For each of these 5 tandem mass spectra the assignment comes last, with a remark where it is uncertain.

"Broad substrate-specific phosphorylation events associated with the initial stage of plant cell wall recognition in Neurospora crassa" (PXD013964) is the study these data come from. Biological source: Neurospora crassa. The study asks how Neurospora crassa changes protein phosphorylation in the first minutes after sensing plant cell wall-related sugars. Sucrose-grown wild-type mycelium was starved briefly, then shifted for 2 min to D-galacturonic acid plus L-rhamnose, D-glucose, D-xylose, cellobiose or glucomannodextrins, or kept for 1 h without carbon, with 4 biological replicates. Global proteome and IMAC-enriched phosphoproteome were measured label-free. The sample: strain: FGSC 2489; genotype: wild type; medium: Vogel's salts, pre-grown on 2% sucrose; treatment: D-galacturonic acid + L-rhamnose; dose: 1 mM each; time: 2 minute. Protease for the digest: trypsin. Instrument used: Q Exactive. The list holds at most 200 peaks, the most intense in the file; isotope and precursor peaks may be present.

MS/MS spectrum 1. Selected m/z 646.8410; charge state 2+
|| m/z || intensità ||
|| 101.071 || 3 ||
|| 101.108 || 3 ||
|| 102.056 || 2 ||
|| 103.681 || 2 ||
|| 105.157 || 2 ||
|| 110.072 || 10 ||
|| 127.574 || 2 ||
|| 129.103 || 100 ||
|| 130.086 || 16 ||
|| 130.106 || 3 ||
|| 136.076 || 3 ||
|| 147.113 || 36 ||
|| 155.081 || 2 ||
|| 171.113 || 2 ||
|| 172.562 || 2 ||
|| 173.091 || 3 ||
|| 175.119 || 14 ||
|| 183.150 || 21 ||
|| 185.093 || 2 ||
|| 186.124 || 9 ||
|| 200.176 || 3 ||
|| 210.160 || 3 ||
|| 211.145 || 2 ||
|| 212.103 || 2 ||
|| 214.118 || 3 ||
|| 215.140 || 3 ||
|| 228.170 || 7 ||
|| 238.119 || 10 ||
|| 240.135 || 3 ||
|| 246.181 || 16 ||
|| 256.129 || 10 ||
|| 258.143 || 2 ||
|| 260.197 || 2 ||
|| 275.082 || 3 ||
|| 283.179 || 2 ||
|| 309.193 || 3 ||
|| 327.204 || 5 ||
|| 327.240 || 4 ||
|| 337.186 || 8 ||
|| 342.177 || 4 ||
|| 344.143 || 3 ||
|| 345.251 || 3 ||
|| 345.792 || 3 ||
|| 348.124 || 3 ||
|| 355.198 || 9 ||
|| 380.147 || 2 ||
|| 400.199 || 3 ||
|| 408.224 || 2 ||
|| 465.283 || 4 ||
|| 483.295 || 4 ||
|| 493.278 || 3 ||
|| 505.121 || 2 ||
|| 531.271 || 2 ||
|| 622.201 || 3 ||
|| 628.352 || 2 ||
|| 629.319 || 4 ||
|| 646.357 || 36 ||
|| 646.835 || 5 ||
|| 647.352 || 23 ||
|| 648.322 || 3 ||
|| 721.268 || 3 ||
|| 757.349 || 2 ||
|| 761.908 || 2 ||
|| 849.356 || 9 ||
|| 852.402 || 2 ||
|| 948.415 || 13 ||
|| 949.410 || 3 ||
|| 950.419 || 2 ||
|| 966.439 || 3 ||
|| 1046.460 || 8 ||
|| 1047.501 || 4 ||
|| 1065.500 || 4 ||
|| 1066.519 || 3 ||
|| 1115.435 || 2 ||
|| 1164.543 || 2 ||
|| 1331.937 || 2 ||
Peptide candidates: {"KVVN[Deamidated]C[Carbamidomethyl]SC[Carbamidomethyl]VVVK": 0.80}
What each peak is:
147.113: y(1)
246.181: y(2)
345.251: y(3)
966.439: y(8)
1065.500: y(9)
228.170: b(2)
327.240: b(3)
849.356: b(7)
948.415: b(8)
1047.501: b(9)
129.103: y(1)-H2O
130.086: y(1)-NH3
337.186: y(6)-H2O++
210.160: b(2)-H2O
211.145: b(2)-NH3
101.108: a(1)
200.176: a(2)
646.835: parent++
130.106: y(1)-H2O isotope
949.410: b(8) isotope
950.419: b(8) 2nd isotope

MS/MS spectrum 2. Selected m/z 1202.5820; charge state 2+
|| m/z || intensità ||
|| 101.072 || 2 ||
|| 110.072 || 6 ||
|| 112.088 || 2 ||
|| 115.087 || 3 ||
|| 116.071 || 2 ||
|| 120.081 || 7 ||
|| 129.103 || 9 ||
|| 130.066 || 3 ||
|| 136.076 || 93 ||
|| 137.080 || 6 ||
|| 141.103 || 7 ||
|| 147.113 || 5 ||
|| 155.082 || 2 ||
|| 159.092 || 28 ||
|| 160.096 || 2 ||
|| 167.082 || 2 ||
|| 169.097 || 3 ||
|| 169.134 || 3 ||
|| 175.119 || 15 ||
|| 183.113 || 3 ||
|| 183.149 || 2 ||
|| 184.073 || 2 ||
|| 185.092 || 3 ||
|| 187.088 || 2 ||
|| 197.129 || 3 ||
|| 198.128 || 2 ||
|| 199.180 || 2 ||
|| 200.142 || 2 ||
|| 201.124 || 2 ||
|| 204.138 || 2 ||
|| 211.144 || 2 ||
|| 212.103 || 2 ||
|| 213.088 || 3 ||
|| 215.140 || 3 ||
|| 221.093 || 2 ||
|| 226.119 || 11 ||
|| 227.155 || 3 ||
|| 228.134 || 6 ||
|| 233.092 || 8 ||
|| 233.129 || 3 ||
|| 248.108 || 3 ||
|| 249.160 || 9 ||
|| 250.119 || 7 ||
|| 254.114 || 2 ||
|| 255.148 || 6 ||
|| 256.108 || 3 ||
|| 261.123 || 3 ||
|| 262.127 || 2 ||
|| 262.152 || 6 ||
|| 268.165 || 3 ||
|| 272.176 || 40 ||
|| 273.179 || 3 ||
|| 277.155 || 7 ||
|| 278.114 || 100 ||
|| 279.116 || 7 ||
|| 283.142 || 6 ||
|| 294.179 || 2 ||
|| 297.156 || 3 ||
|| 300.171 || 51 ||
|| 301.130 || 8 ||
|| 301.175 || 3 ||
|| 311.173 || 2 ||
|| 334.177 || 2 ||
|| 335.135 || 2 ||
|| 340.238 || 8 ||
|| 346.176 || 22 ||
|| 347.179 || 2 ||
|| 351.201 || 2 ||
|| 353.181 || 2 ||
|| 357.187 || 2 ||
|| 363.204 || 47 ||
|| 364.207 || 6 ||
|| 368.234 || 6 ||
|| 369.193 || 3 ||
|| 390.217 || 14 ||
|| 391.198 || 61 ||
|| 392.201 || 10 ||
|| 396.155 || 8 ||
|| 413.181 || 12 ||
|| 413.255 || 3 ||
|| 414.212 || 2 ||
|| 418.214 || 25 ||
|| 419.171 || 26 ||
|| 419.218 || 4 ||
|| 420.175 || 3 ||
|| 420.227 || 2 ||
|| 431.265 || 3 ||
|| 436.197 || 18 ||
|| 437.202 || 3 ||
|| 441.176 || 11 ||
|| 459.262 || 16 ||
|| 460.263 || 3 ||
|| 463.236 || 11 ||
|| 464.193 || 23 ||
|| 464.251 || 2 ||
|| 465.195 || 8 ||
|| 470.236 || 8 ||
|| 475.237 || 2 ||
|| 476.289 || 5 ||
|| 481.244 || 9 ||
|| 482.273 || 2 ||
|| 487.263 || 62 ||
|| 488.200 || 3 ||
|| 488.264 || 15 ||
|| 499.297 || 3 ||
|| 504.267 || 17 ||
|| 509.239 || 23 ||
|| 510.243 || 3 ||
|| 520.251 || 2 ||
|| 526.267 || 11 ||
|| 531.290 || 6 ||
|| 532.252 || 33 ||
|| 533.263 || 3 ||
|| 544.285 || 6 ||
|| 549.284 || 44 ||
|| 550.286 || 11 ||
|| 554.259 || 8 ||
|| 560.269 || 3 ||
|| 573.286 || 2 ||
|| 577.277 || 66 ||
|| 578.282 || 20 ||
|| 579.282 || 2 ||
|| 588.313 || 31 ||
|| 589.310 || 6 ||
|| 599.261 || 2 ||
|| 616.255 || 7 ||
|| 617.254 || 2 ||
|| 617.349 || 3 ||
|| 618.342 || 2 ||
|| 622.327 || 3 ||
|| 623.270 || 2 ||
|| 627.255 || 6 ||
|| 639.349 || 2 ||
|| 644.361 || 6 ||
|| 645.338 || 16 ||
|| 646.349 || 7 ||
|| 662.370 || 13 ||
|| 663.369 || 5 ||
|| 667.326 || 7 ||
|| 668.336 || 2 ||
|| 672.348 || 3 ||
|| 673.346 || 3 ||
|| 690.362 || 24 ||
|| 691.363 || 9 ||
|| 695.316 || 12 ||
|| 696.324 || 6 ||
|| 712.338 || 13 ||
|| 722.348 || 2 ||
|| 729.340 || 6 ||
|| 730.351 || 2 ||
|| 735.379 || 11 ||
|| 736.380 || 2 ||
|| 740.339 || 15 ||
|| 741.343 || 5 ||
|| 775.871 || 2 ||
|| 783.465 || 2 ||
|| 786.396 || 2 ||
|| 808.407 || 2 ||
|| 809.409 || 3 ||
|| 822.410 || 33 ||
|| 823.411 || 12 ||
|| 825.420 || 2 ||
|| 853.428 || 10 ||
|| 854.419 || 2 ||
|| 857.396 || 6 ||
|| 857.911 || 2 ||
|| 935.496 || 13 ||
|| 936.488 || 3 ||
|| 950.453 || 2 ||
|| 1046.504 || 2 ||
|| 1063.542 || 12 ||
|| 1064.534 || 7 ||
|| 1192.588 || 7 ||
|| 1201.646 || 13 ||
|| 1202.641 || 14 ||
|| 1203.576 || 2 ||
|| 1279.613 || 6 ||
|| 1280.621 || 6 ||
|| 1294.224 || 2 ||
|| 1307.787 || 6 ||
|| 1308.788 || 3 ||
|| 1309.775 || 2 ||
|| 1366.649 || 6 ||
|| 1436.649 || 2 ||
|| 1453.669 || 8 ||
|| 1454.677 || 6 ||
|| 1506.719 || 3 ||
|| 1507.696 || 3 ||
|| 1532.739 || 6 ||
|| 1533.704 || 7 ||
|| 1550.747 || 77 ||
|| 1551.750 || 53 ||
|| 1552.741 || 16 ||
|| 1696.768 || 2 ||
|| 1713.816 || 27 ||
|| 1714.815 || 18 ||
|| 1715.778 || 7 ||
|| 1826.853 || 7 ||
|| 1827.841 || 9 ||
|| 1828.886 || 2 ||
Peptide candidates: {"GGYIWIYPSSSEQLSFTPQSR via the M+1 peak": 0.99}
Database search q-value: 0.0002 | Order not fixed by the main ion series: G1-Y3
What each peak is:
175.119: y(1)
262.152: y(2)
390.217: y(3)
487.263: y(4)
588.313: y(5)
735.379: y(6)
822.410: y(7)
935.496: y(8)
1063.542: y(9)
1192.588: y(10)
1279.613: y(11)
1366.649: y(12)
1453.669: y(13)
1550.747: y(14)
775.871: y(14)++
1713.816: y(15)
857.396: y(15)++
278.114: b(3)
391.198: b(4)
577.277: b(5)
690.362: b(6)
853.428: b(7)
470.236: y(4)-NH3
1436.649: y(13)-NH3
1532.739: y(14)-H2O
1533.704: y(14)-NH3
1696.768: y(15)-NH3
672.348: b(6)-H2O
250.119: a(3)
363.204: a(4)
549.284: a(5)
662.370: a(6)
167.082: internal-PS-H2O
183.113: internal-LS-H2O
185.092: internal-PS
201.124: internal-LS
221.093: internal-GY
226.119: internal-PQ
233.129: internal-YP-CO
249.160: internal-YI-CO
261.123: internal-YP
272.176: internal-IW-CO
277.155: internal-YI
300.171: internal-IW
334.177: internal-GYI
346.176: internal-FTP
413.255: internal-IWI
463.236: internal-YIW
488.200: internal-PSSSE
616.255: internal-PSSSEQ
101.072: imm Q
112.088: imm R-NH3
120.081: imm F
136.076: imm Y
159.092: imm W
137.080: imm Y isotope
160.096: imm W isotope
273.179: internal-IW-CO isotope
279.116: b(3) isotope
301.175: internal-IW isotope
347.179: internal-FTP isotope
364.207: a(4) isotope
392.201: b(4) isotope
488.264: y(4) isotope
550.286: a(5) isotope
578.282: b(5) isotope
579.282: b(5) 2nd isotope
617.254: internal-PSSSEQ isotope
663.369: a(6) isotope
673.346: b(6)-H2O isotope
691.363: b(6) isotope
736.380: y(6) isotope
823.411: y(7) isotope
1280.621: y(11) isotope
1454.677: y(13) isotope
1551.750: y(14) isotope
1552.741: y(14) 2nd isotope
1714.815: y(15) isotope

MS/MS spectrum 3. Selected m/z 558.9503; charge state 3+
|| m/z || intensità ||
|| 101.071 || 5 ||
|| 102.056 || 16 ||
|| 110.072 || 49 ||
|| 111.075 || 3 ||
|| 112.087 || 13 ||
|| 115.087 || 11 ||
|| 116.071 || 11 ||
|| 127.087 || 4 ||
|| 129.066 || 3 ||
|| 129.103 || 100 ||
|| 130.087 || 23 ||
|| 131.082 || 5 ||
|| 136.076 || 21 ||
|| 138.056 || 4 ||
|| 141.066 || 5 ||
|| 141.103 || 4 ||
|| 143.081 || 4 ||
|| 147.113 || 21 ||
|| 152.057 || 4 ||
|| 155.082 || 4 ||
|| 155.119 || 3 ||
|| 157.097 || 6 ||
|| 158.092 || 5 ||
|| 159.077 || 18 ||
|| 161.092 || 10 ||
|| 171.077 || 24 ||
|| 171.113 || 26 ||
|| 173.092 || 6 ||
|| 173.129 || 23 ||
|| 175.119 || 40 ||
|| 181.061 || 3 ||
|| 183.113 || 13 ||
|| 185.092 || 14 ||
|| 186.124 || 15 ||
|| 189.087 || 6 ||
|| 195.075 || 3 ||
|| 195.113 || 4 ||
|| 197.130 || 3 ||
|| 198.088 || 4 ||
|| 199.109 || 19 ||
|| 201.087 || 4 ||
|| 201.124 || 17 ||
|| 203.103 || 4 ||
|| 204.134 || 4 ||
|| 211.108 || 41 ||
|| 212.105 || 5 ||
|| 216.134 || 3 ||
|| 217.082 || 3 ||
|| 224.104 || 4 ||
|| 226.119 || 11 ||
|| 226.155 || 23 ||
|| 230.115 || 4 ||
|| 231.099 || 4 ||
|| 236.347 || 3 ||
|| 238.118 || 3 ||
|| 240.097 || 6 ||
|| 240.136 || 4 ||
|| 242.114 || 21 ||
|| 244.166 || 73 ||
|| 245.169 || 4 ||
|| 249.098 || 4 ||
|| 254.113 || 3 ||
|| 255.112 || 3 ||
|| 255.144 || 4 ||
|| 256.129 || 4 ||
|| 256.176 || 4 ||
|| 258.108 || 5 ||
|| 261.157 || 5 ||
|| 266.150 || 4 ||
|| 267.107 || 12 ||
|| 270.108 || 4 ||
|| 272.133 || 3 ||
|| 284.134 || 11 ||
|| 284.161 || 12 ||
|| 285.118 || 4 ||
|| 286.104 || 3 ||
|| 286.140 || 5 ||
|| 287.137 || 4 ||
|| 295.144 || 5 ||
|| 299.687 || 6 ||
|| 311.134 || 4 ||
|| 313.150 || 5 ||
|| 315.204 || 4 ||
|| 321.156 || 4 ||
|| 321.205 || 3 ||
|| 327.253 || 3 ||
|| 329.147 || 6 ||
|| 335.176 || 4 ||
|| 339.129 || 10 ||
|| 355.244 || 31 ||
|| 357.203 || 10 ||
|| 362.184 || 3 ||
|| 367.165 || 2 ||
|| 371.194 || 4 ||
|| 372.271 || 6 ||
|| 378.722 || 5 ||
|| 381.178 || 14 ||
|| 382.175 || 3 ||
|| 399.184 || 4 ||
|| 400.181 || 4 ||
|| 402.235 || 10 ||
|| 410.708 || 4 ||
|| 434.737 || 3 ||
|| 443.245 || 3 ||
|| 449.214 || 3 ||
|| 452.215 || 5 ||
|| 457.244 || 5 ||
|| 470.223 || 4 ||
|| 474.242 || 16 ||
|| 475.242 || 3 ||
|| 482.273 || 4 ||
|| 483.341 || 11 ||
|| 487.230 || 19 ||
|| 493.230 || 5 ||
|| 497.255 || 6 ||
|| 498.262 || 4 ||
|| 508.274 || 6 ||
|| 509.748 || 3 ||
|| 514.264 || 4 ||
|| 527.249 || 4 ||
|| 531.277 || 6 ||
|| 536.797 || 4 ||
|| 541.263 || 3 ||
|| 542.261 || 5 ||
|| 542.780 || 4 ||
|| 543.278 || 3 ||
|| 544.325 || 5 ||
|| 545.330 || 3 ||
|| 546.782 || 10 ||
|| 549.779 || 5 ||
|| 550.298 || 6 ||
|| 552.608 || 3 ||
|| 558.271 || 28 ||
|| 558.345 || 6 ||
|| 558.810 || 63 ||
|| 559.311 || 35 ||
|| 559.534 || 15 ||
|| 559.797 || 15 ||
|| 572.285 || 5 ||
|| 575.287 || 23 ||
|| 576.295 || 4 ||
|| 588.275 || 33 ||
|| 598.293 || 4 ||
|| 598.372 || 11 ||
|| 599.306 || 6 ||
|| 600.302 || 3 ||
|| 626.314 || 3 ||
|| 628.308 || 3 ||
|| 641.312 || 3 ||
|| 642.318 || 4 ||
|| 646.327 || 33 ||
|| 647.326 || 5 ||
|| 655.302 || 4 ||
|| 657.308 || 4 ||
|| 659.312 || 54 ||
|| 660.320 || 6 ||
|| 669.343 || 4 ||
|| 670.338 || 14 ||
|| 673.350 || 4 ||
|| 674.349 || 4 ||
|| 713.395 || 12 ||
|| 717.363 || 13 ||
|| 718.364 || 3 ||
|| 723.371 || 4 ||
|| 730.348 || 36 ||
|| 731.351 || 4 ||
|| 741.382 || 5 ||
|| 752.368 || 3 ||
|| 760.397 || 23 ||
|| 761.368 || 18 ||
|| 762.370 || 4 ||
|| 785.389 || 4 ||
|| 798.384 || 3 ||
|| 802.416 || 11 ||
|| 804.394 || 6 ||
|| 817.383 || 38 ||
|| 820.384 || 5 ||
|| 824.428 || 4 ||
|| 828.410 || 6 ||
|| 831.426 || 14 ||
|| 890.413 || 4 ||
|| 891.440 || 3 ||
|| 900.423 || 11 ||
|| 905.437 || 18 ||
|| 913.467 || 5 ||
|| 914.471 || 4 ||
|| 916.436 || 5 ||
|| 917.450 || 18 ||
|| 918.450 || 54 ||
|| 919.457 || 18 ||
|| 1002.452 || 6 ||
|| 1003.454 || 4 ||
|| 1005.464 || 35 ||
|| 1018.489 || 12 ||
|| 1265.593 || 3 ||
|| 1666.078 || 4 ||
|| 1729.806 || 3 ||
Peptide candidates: {"RVVKDDAETEESAPK via the M+1 peak": 0.99}
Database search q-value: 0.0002 | Order not fixed by the main ion series: R1-V2, T9-E10
What each peak is:
147.113: y(1)
244.166: y(2)
315.204: y(3)
402.235: y(4)
531.277: y(5)
761.368: y(7)
890.413: y(8)
256.176: b(2)
355.244: b(3)
483.341: b(4)
598.372: b(5)
299.687: b(5)++
713.395: b(6)
357.203: b(6)++
913.467: b(8)
457.244: b(8)++
572.285: b(10)++
129.103: y(1)-H2O
130.087: y(1)-NH3
226.155: y(2)-H2O
327.253: a(3)
552.608: parent-H2O+++
102.056: imm E
112.087: imm R-NH3
245.169: y(2) isotope
762.370: y(7) isotope
914.471: b(8) isotope

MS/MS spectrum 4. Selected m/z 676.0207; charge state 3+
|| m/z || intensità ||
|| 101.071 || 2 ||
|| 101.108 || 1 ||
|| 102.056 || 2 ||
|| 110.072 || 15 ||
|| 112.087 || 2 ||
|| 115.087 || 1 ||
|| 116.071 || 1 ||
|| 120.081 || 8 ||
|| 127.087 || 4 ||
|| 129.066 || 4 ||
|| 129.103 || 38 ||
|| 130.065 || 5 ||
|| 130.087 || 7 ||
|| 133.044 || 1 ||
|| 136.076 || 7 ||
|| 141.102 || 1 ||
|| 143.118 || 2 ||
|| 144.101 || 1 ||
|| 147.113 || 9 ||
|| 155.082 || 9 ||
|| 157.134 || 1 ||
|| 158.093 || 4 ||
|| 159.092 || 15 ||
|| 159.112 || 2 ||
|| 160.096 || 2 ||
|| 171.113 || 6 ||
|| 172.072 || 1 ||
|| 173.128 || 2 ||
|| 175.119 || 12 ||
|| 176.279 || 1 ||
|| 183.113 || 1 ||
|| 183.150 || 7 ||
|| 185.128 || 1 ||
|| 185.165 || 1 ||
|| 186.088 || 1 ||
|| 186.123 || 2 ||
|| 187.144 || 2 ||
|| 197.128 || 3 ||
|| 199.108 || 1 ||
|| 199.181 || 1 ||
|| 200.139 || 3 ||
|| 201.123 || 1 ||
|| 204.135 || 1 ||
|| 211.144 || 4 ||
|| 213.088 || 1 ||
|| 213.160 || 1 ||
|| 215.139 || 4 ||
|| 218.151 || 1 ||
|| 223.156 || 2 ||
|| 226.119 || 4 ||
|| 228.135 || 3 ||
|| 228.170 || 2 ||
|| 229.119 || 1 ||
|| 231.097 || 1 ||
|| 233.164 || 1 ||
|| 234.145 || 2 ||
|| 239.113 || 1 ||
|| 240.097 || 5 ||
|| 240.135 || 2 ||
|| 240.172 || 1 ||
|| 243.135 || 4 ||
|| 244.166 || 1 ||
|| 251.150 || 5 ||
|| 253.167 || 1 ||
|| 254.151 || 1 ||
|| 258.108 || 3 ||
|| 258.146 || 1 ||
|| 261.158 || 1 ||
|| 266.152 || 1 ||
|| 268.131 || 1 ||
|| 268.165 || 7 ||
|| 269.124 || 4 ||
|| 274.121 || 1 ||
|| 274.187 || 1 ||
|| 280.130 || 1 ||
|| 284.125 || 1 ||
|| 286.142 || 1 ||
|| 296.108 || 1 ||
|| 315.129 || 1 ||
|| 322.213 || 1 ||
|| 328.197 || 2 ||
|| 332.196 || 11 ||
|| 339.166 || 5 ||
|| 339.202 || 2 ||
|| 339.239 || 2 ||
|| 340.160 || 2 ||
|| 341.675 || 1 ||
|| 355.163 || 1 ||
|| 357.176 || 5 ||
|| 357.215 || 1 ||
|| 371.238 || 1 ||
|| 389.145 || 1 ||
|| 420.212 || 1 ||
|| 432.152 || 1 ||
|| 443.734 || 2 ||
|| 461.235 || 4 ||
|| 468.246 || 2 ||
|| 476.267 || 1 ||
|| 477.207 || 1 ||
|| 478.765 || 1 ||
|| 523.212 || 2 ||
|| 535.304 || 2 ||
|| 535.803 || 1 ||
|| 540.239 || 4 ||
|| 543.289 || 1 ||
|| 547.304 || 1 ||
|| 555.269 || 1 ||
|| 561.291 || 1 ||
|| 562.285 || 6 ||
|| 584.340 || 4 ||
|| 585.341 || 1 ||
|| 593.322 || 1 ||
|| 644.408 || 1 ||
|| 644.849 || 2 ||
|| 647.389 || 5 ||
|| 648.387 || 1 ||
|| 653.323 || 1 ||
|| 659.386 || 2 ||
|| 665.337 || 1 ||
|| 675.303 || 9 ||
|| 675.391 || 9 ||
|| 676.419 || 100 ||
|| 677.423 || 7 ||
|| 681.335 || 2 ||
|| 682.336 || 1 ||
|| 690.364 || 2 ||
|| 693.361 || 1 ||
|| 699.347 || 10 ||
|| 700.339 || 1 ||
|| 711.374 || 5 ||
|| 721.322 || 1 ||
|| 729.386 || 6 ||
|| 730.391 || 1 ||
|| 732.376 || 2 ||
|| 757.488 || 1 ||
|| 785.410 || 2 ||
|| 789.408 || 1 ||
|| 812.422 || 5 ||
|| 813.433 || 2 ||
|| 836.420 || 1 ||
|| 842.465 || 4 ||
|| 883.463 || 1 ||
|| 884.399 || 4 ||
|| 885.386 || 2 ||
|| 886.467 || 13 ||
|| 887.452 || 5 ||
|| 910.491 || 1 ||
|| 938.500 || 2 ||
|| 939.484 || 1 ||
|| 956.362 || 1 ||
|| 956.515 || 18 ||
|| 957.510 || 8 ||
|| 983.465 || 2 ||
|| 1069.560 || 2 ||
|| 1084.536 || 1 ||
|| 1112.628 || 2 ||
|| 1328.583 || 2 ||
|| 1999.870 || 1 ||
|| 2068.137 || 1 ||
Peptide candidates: {"KVEQVLGSDWALHTEGQK via the M+1 peak": 0.99}
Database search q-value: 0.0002 | Order not fixed by the main ion series: K1-V2, L6-D9, G16-Q17
What each peak is:
147.113: y(1)
332.196: y(3)
461.235: y(4)
562.285: y(5)
699.347: y(6)
812.422: y(7)
883.463: y(8)
1069.560: y(9)
228.170: b(2)
357.215: b(3)
243.135: b(4)++
584.340: b(5)
956.515: b(9)
478.765: b(9)++
732.376: b(13)++
129.103: y(1)-H2O
130.087: y(1)-NH3
258.146: y(2)-NH3
681.335: y(6)-H2O
211.144: b(2)-NH3
339.202: b(3)-H2O
468.246: b(4)-NH3
938.500: b(9)-H2O
939.484: b(9)-NH3
101.108: a(1)
315.129: internal-EGQ
339.166: internal-VEQ-H2O
357.176: internal-VEQ
389.145: internal-SDW
101.071: imm Q
102.056: imm E
110.072: imm H
159.092: imm W
160.096: imm W isotope
585.341: b(5) isotope
682.336: y(6)-H2O isotope
957.510: b(9) isotope

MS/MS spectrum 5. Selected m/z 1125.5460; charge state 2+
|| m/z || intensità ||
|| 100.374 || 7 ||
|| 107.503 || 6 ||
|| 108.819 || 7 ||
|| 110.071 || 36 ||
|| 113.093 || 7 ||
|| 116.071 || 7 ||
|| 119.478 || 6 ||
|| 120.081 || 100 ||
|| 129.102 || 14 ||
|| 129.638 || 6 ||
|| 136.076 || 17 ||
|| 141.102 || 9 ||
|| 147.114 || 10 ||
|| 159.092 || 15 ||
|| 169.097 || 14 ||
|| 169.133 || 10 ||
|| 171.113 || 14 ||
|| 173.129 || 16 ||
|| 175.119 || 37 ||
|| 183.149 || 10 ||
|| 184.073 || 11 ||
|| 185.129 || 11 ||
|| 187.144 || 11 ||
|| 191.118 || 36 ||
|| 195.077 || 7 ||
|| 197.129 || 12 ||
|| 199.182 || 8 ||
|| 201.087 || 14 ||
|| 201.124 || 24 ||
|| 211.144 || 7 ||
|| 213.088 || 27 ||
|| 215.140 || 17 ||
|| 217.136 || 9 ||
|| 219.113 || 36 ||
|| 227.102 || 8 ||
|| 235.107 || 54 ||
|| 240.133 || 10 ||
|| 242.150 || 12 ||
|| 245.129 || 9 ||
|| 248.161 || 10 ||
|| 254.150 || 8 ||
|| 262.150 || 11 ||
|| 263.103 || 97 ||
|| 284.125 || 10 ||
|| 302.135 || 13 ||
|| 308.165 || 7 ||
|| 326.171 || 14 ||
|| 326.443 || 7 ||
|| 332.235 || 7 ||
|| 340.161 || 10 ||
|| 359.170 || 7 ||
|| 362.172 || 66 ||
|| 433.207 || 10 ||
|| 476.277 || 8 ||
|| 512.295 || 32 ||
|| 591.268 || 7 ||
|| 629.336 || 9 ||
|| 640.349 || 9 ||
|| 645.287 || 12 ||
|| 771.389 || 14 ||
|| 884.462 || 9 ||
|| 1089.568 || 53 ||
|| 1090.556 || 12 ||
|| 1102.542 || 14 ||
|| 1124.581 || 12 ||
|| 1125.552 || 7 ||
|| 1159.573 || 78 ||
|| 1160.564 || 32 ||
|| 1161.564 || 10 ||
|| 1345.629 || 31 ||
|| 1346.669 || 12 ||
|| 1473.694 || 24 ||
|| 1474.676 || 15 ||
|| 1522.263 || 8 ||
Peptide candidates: {"DFVAETLQWGSMLMQHISR via the M+1 peak": 0.95}
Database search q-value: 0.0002 | Order not fixed by the main ion series: D1-F2, E5-L7, S11-M12, H16-I17
What each peak is:
175.119: y(1)
262.150: y(2)
512.295: y(4)
640.349: y(5)
771.389: y(6)
884.462: y(7)
1102.542: y(9)
1159.573: y(10)
1345.629: y(11)
1473.694: y(12)
263.103: b(2)
362.172: b(3)
433.207: b(4)
245.129: y(2)-NH3
645.287: b(6)-H2O
235.107: a(2)
171.113: internal-VA
173.129: internal-IS-CO
187.144: internal-TL-CO
197.129: internal-TL-H2O
201.087: internal-AE
201.124: internal-IS
215.140: internal-TL
242.150: internal-LQ
284.125: internal-AET-H2O
302.135: internal-AET
110.071: imm H
120.081: imm F
159.092: imm W